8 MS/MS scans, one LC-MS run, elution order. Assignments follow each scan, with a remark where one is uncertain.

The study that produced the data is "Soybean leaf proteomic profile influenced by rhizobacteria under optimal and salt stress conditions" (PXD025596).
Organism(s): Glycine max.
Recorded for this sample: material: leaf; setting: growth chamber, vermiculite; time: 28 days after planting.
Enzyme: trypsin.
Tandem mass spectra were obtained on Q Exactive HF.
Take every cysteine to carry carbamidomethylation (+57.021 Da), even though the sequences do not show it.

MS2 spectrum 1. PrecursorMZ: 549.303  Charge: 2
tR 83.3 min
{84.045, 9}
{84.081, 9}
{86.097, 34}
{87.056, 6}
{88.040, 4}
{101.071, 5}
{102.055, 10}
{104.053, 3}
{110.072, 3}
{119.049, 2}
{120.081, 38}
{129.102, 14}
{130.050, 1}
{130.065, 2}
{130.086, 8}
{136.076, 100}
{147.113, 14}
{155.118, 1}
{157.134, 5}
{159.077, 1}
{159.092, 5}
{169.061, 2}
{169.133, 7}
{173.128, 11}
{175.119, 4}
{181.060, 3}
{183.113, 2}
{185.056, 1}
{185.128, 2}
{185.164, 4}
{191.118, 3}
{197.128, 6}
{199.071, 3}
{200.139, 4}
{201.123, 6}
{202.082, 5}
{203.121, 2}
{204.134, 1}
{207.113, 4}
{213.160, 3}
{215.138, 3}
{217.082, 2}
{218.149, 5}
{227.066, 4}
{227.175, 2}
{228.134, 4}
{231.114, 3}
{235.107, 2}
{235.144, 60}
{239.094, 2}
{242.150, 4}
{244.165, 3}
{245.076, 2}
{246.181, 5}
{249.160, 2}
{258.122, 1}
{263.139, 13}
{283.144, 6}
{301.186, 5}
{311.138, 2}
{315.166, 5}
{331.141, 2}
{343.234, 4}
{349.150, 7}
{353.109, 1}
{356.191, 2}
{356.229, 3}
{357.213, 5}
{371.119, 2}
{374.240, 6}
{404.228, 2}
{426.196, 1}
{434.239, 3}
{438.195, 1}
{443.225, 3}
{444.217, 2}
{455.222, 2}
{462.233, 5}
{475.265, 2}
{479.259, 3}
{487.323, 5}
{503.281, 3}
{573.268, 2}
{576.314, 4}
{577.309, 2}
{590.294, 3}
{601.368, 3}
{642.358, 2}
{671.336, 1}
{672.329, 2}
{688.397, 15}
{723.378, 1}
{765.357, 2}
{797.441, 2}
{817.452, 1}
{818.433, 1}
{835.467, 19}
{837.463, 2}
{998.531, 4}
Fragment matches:
- immonium Q-17, 84.045
- immonium K-17, 84.081
- immonium L/I, 86.097
- immonium N, 87.056
- immonium Q, 101.071
- immonium F, 120.081
- y1-18, 129.102
- y1-17, 130.086
- immonium Y, 136.076
- y1, 147.113
- internal NL-28, 200.139
- internal SN, 202.082
- internal FS-28, 207.113
- internal NL, 228.134
- internal FS, 235.107
- a2, 235.144
- internal LQ, 242.150
- y4^2, 244.165
- y2, 246.181
- b2, 263.139
- internal YF-28, 283.144
- y5^2, 301.186
- internal YF, 311.138
- internal SNL, 315.166
- internal FSN-18, 331.141
- internal FSN, 349.150
- internal NLQ, 356.191
- y3-18, 356.229
- y3-17, 357.213
- y3, 374.240
- internal SNLQ, 443.225
- internal FSNL, 462.233
- y4, 487.323
- y5, 601.368
- y6, 688.397
- y7-18, 817.452
- y7-17, 818.433
- y7, 835.467
- y8, 998.531
Proposed peptide: VYFSNLQVK
How sure: 0.99
Precursor neutral mass: 1096.591 Da; Order taken from the database: none

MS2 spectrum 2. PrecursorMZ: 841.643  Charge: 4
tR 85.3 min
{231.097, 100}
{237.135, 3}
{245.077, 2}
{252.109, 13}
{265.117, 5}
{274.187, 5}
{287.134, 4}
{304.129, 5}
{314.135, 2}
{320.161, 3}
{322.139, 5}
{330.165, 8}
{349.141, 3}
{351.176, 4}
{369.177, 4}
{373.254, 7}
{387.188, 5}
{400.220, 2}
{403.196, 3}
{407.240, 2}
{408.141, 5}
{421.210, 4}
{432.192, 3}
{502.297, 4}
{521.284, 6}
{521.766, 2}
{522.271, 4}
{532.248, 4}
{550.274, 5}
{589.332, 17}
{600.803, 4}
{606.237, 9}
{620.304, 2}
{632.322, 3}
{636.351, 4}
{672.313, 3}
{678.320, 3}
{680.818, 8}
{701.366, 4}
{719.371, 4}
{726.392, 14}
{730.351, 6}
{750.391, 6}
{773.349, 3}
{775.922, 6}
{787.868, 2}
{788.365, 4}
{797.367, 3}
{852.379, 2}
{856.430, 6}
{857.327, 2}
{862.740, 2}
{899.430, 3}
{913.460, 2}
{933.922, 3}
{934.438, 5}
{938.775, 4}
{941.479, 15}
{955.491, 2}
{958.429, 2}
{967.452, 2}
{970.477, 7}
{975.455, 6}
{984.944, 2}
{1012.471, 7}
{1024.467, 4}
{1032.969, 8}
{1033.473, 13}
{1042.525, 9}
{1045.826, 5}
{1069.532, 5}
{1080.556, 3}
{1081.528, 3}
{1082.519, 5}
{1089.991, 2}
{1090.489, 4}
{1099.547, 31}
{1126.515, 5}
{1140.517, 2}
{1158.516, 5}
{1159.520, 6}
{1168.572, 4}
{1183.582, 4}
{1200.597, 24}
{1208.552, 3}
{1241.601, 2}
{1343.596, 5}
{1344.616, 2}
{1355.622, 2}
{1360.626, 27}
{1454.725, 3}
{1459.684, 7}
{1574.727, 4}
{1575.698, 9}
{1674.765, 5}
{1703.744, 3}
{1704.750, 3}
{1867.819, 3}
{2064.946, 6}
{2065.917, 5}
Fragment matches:
- b2, 231.097
- internal VH, 237.135
- internal ED, 245.077
- internal HN, 252.109
- internal YT, 265.117
- y2, 274.187
- internal TQG, 287.134
- internal GYT-18, 304.129
- internal VGY, 320.161
- internal GYT, 322.139
- b3, 330.165
- internal VHN, 351.176
- b4-18, 369.177
- y3, 373.254
- b4, 387.188
- internal TQGL, 400.220
- internal GLVH, 407.240
- internal YED, 408.141
- internal VGYT, 421.210
- y4, 502.297
- y9^2, 521.766
- b5-18, 532.248
- y10^2, 550.274
- y5, 589.332
- y11^2, 600.803
- internal PTYED, 606.237
- y12-17^2, 672.313
- y12^2, 680.818
- y6, 726.392
- y13^2, 730.351
- y14^2, 787.868
- y15^2, 852.379
- y16^2, 933.922
- y25^3, 938.775
- y8, 941.479
- y18-17^2, 1024.467
- y18^2, 1032.969
- y18^2 iso1, 1033.473
- y9, 1042.525
- y10-18, 1081.528
- y10-17, 1082.519
- y19^2, 1089.991
- y10, 1099.547
- y20^2, 1158.516
- b11-17, 1168.572
- y11-17, 1183.582
- y11, 1200.597
- y12-17, 1343.596
- y12, 1360.626
- y13, 1459.684
- y14, 1574.727
- y15, 1703.744
- y15 iso1, 1704.750
- y18, 2064.946
Proposed peptide: TEVGYTQGLVHNPTYEDVCTGTTNHSEVVR
How sure: 0.99
Precursor neutral mass: 3362.543 Da; Order taken from the database: T1-E2, T6-V10, P13-T14, T23-N24, V29-R30

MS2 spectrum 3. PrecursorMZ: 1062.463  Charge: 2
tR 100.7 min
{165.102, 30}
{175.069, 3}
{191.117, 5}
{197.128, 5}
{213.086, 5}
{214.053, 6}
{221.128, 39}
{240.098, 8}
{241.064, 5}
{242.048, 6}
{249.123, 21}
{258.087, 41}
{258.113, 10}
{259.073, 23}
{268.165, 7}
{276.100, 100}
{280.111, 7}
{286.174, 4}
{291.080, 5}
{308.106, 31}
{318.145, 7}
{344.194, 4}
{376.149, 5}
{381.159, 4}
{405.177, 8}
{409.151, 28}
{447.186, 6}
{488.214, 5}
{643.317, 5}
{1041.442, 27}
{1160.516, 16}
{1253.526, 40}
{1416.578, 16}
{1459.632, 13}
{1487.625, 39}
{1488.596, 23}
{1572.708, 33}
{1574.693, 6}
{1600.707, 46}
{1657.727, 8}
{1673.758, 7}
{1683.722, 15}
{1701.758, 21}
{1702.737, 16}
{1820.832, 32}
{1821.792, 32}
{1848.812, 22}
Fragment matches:
- b2, 175.069
- internal PD, 213.086
- internal TF-28, 221.128
- internal TF, 249.123
- b3-18, 258.113
- internal AIT-18, 268.165
- y2, 276.100
- internal FC-28, 280.111
- internal AIT, 286.174
- internal FC, 308.106
- internal PDY, 376.149
- b4-18, 405.177
- internal FTC, 409.151
- internal PDYA, 447.186
- b9, 1041.442
- b11, 1253.526
- b12, 1416.578
- a13, 1459.632
- b13, 1487.625
- a14, 1572.708
- b14, 1600.707
- a15, 1673.758
- b15-18, 1683.722
- b15, 1701.758
- a16, 1820.832
- b16, 1848.812
Proposed peptide: SSTFTCSNRPDYAITFCP
How sure: 0.90
Precursor neutral mass: 2122.911 Da; Order taken from the database: T3-R9, P10-D11, C17-P18

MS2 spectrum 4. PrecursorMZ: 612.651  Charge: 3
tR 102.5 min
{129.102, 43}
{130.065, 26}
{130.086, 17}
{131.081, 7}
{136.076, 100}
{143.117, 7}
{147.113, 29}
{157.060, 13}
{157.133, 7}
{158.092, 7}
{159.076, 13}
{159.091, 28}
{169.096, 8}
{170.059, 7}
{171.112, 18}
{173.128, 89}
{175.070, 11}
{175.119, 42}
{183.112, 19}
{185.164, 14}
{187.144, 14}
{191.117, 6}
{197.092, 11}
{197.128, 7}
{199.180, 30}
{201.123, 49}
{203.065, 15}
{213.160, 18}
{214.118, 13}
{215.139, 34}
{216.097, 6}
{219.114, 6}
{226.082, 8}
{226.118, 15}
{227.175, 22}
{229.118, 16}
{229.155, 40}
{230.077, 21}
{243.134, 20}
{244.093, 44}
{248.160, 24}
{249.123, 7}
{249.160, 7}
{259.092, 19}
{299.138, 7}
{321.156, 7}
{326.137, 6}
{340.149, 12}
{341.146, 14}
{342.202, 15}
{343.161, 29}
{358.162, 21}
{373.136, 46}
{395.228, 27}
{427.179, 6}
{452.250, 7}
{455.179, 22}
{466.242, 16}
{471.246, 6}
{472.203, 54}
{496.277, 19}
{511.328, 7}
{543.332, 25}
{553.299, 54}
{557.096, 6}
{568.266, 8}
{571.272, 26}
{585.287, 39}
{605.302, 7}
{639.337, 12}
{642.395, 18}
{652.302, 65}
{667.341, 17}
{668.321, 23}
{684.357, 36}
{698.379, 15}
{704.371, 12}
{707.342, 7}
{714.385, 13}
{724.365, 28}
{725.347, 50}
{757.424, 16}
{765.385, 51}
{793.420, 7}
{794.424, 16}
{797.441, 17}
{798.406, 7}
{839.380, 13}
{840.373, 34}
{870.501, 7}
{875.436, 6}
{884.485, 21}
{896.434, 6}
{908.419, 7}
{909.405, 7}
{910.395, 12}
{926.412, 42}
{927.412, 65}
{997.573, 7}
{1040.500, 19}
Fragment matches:
- y1-18, 129.102
- y1-17, 130.086
- y1, 147.113
- b2-17, 197.092
- b2, 214.118
- y2, 248.160
- b3-17, 326.137
- internal EEV-18, 340.149
- internal EVL, 342.202
- b3, 343.161
- internal EEV, 358.162
- internal NEE, 373.136
- y3, 395.228
- b4-17, 455.179
- internal EEVL, 471.246
- b4, 472.203
- y4, 496.277
- y5, 553.299
- b5, 571.272
- y6, 667.341
- b6, 684.357
- y7-17, 707.342
- y7, 724.365
- b7, 797.441
- y8, 839.380
- y9-18, 908.419
- y9, 926.412
Proposed peptide: VNEEVLLLSDGNGTFTK
How sure: 0.99
Precursor neutral mass: 1834.931 Da; Order taken from the database: V1-N2

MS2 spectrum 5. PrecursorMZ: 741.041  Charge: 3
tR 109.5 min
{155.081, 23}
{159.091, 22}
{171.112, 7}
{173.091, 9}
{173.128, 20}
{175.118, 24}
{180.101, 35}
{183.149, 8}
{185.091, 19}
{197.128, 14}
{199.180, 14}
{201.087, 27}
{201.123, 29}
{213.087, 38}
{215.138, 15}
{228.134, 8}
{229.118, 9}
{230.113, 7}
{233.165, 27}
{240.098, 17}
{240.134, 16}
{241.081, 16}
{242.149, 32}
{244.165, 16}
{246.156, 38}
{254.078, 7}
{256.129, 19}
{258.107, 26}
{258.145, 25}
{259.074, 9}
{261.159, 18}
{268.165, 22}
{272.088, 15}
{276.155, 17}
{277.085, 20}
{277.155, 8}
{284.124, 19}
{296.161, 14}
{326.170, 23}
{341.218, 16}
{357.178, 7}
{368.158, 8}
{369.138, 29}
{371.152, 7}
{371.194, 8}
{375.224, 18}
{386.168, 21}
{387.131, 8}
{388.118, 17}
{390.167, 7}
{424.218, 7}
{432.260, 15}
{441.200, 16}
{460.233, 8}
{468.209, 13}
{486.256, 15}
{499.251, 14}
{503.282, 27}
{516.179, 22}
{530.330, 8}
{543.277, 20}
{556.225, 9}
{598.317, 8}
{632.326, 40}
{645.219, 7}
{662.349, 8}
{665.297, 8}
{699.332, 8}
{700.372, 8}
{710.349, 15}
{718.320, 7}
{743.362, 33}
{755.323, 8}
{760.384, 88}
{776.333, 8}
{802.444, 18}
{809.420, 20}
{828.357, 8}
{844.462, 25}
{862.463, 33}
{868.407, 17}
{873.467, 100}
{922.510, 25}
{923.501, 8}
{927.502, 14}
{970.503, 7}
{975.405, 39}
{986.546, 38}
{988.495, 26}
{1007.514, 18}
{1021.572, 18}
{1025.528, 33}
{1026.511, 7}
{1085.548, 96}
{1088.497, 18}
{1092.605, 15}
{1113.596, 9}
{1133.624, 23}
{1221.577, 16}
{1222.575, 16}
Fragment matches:
- a2, 173.091
- b2, 201.087
- y2-18, 258.145
- y2, 276.155
- b3-18, 296.161
- internal EQV, 357.178
- internal QEQ-18, 368.158
- internal IQE, 371.194
- y3, 375.224
- internal QEQ, 386.168
- internal M[+15.9949]EL, 390.167
- b4-18, 424.218
- y4-17, 486.256
- internal IQEQ, 499.251
- y4, 503.282
- y5, 632.326
- b6, 699.332
- y6-17, 743.362
- y6, 760.384
- b7-18, 828.357
- y7, 873.467
- b8, 975.405
- y8, 986.546
- b9, 1088.497
- y9, 1133.624
Proposed peptide: EAIQEQM[+15.9949]ELFLLQEQVEK
How sure: 0.99
Source protein: ATP synthase subunit alpha, chloroplastic (atpA, Q2PMS8); Precursor neutral mass: 2220.101 Da; Order taken from the database: E1-A2, I3-Q6, M7-E8, E17-K18
Probably mixed in: DSSVAVIVYDVASR/2 at m/z 740.89, with y1 175.118, y4 432.260, y6 710.349, y7 809.420, y9 1021.572, y10 1092.605

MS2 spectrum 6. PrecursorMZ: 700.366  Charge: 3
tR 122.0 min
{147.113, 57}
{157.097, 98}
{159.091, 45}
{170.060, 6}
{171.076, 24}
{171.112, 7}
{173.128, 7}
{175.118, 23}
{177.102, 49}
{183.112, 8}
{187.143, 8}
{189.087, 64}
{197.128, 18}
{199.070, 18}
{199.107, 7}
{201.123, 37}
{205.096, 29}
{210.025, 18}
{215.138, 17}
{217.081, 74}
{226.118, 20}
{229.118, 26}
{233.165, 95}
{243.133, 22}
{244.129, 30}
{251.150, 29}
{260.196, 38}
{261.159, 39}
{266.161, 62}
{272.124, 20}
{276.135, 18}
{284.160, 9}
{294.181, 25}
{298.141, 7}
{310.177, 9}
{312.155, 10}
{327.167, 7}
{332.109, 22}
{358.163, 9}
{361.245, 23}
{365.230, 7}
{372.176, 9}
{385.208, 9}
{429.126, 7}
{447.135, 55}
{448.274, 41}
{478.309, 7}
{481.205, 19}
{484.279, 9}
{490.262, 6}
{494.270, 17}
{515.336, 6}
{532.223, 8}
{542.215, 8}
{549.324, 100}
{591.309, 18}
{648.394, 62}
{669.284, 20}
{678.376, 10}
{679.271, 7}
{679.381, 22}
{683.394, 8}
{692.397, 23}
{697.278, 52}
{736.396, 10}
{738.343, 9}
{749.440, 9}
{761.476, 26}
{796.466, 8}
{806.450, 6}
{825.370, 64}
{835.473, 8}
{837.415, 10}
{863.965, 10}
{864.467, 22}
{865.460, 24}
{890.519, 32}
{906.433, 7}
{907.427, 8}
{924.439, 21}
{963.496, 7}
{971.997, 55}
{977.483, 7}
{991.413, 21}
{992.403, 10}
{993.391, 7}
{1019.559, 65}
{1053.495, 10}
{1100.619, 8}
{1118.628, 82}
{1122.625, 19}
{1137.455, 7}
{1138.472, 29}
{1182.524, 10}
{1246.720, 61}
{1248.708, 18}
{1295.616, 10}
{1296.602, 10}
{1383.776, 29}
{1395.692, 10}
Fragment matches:
- y1, 147.113
- b2, 157.097
- b3-18, 226.118
- b3, 244.129
- y2, 260.196
- y5-18^2, 266.161
- internal SED, 332.109
- internal VEE, 358.163
- y3, 361.245
- internal HKV, 365.230
- internal EEL, 372.176
- internal SEDD, 447.135
- y4, 448.274
- internal DDIH, 481.205
- internal DIHK, 494.270
- y5, 549.324
- y6, 648.394
- y12-18^2, 683.394
- y12^2, 692.397
- y7, 761.476
- y14^2, 806.450
- y15^2, 863.965
- y8, 890.519
- y17-17^2, 963.496
- y17^2, 971.997
- y9, 1019.559
- y10-18, 1100.619
- y10, 1118.628
- y11, 1246.720
- y12, 1383.776
Proposed peptide: GVSEDDIHKVEELVTSTLK
How sure: 0.99
Source protein: Peptidase M16C associated domain-containing protein (LOC100778773, A0A0R4J2L6); Precursor neutral mass: 2098.076 Da; Order taken from the database: G1-V2, D6-I7

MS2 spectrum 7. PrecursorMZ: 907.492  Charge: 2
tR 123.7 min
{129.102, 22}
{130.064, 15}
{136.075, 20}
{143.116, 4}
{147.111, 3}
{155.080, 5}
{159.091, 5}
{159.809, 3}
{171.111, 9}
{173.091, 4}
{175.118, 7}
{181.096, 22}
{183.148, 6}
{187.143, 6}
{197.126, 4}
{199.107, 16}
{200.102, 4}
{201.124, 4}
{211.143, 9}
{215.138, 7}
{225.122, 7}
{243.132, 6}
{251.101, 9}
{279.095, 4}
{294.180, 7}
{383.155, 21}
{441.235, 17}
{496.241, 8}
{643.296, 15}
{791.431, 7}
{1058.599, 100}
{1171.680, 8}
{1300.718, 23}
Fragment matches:
- internal GL-28, 143.116
- internal PG, 155.080
- internal GL, 171.111
- internal TA, 173.091
- y1, 175.118
- internal PT-18, 181.096
- internal LP-28, 183.148
- internal TI-28, 187.143
- internal TI-18, 197.126
- internal PT, 199.107
- internal SL, 201.124
- internal LP, 211.143
- internal TI, 215.138
- internal IE-18, 225.122
- internal IE, 243.132
- b4-18, 383.155
- internal PTIE, 441.235
- b5-18, 496.241
- b6, 643.296
- y7, 791.431
- y10, 1058.599
- y11, 1171.680
- y12, 1300.718
Proposed peptide: SDPTIELPGLPFSLTAR
How sure: 0.90
Source protein: Glycosyltransferase (LOC100800222, I1MYB4); Precursor neutral mass: 1812.969 Da; Order taken from the database: S1-I5, P8-L10, P11-A16

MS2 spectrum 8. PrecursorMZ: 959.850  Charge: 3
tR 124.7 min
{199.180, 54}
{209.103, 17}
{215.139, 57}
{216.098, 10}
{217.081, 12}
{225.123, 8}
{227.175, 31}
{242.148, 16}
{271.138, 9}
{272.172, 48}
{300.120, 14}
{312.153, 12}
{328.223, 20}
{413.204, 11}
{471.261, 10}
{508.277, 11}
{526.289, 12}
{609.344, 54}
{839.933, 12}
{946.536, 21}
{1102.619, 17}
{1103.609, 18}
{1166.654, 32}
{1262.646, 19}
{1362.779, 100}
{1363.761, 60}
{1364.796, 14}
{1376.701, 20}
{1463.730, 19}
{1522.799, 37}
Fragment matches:
- a2, 199.180
- internal LT, 215.139
- internal SE, 217.081
- b2, 227.175
- internal GAL, 242.148
- internal GNV, 271.138
- b3, 328.223
- b5-18, 526.289
- y5, 609.344
- y11, 1166.654
- y13, 1362.779
- y14, 1522.799
Proposed peptide: LLTSELSGNVIDICPVGALTSKPFAFK
How sure: 0.60
Precursor neutral mass: 2876.528 Da